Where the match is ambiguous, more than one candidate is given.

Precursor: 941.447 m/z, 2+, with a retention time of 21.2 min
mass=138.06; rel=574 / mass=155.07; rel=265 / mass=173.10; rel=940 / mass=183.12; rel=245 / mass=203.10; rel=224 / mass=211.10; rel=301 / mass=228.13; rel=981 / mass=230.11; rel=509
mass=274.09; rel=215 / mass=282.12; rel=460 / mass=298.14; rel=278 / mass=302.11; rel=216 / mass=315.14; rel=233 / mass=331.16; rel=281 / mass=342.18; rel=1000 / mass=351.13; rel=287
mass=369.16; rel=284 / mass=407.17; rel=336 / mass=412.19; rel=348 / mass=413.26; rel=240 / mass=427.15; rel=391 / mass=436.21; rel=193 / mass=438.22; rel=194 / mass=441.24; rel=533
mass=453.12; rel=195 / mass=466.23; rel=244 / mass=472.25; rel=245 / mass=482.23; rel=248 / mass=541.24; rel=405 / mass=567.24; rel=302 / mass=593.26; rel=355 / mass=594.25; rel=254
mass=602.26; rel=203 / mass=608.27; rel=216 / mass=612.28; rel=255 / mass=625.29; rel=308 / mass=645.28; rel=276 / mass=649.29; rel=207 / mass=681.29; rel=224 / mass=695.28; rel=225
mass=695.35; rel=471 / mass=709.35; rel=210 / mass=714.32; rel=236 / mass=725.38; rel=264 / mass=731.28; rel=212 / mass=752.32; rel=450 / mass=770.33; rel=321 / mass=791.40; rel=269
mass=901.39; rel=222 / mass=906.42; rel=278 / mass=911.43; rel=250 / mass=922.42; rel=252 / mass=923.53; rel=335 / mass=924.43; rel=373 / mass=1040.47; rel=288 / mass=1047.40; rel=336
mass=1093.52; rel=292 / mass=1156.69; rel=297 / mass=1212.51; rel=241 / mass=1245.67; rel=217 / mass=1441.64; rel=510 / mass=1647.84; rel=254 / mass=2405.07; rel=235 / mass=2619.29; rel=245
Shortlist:
* NLNVPDSSLPAENEATGPG (confidence 0.90)
Calculated mass: 1880.8752 Da; Matched intensity: 24%; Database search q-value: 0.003; Neutral mass: 1880.879 Da; Residues whose order the peaks leave open: N1-L2, P5-E12, N13-A15, P18-G19
Fragment ions: 173.10 (y2); 230.11 (y3); 331.16 (y4); 645.28 (y7); 1441.64 (y15); 228.13 (b2); 342.18 (b3); 441.24 (b4)

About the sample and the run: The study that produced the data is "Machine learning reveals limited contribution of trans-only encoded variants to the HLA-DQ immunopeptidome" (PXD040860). Sample origin: Homo sapiens. Sample details: run type: fraction series; strain: IHW09052; material: HLA-homozygous B lymphoblastoid cells; medium: RPMI with 15% fetal bovine serum and sodium pyruvate; extract: HLA-DQ-bound peptides (SPVL3 antibody affinity eluate); fraction: RP-HPLC fraction 20. Protease: none. Analysis was carried out on TripleTOF 5600.